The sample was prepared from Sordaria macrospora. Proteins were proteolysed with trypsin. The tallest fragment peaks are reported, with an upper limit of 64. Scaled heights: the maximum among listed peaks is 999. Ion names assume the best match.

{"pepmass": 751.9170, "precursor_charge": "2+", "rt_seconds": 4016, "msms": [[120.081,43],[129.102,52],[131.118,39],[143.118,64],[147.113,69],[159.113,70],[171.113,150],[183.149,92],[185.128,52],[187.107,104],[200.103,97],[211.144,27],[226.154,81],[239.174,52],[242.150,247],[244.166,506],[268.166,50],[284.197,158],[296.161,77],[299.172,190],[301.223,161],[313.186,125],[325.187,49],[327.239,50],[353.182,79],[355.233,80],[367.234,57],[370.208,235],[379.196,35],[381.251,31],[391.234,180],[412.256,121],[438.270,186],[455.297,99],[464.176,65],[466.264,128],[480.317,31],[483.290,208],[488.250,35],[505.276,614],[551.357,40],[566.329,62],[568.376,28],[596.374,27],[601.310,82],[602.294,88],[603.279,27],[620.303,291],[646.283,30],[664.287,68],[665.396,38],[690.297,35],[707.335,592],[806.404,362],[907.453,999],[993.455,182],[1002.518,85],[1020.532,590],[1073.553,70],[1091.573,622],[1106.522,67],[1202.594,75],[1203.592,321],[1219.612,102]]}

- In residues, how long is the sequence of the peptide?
  14 residues in total.

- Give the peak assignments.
  y1 +K at 147.113, y2 +P at 244.166, y3 +F at 391.234, y4 +N at 505.276, y5 +N[+0.9840] at 620.303, y6 +S at 707.335, y7 +V at 806.404, y8 +T at 907.453, y9 +L at 1020.532, y10 +A at 1091.573, b2 +LG at 171.113, b3 +L at 284.197, b4 +Q at 412.256, b5 +A at 483.290, b6 +L at 596.374, y1-18 at 129.102, y2-18 at 226.154, y4-17 at 488.250, y5-17 at 603.279, y9-18 at 1002.518, y10-18 at 1073.553, y11-17 at 1202.594, y11-18^2+ at 601.310, b5-17 at 466.264, a2 at 143.118, a5 at 455.297, int(VS-28) at 159.113, int(AL) at 185.128, int(VS) at 187.107, int(QA) at 200.103, int(LQ) at 242.150, int(GLQ) at 299.172, int(LQA) at 313.186, int(GLQA) at 370.208, int(SN[+0.9840]NF) at 464.176, Imm-F at 120.081

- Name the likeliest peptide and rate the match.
  LGLQALTVSN[+0.9840]NFPK
Conf.: very likely
Alternatives: n/a

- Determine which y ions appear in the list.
  y1, y2, y3, y4, y5, y6, y7, y8, y9 and y10.